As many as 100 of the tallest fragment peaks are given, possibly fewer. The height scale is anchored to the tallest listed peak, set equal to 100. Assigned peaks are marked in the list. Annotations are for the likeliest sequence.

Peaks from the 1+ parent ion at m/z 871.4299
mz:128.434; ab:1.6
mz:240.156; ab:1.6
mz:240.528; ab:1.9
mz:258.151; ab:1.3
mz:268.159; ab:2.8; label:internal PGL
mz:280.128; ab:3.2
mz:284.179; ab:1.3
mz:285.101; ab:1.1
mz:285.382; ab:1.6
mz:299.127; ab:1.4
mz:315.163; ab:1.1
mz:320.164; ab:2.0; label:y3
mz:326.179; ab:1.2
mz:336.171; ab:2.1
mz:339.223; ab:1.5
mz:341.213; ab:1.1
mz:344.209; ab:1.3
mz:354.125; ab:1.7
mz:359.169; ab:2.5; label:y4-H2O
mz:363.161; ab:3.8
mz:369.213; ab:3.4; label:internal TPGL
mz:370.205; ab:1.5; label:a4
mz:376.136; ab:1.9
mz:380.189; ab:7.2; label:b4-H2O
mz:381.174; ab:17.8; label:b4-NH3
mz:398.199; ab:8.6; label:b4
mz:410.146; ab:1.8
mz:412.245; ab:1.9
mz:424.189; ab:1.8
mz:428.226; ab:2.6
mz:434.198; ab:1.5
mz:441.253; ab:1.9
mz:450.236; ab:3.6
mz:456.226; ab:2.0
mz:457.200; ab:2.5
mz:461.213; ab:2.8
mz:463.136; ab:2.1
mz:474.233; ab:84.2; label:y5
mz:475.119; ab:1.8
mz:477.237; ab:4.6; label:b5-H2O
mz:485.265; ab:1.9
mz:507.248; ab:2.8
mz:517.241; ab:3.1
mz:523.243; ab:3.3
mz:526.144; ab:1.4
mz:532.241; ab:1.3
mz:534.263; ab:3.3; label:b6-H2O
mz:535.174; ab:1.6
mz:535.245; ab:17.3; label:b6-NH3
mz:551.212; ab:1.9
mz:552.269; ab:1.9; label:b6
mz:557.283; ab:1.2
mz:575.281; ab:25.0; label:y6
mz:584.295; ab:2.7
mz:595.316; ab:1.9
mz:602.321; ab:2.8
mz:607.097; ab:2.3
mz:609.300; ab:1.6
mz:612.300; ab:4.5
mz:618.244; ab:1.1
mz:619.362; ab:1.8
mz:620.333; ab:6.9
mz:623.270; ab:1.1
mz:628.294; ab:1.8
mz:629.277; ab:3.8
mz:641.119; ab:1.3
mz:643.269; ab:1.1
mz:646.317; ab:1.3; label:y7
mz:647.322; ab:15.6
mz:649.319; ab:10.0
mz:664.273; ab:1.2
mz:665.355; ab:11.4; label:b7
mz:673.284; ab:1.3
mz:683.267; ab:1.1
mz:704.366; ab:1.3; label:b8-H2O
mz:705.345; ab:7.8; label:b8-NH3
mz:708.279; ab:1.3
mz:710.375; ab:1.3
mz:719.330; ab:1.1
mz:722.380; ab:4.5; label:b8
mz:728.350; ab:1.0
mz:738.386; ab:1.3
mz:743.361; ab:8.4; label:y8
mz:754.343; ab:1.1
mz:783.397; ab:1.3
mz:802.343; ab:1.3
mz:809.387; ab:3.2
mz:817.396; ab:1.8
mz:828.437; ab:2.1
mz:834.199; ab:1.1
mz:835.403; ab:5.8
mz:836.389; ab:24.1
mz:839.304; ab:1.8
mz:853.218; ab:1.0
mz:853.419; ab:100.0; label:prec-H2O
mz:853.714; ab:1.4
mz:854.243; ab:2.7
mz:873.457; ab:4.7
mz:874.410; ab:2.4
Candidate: QPATPGLGM
Estimated probability: 0.99
Other candidates: nothing close
Mods: none; Calculated mass: 870.4269 Da; Explained intensity: 61%; Bond coverage: 7 of 8; Protein's organism: Homo sapiens; Neutral mass: 870.423 Da

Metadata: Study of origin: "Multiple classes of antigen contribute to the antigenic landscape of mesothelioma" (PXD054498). The sample originates from Homo sapiens. Sample conditions: material: pleural effusion cells; clinical group: epithelioid malignant pleural mesothelioma; extract: HLA class I peptides (W6/32 immunoprecipitation). A protease was not used on the sample before the peptides were measured. MS used: Bruker Daltonics timsTOF series.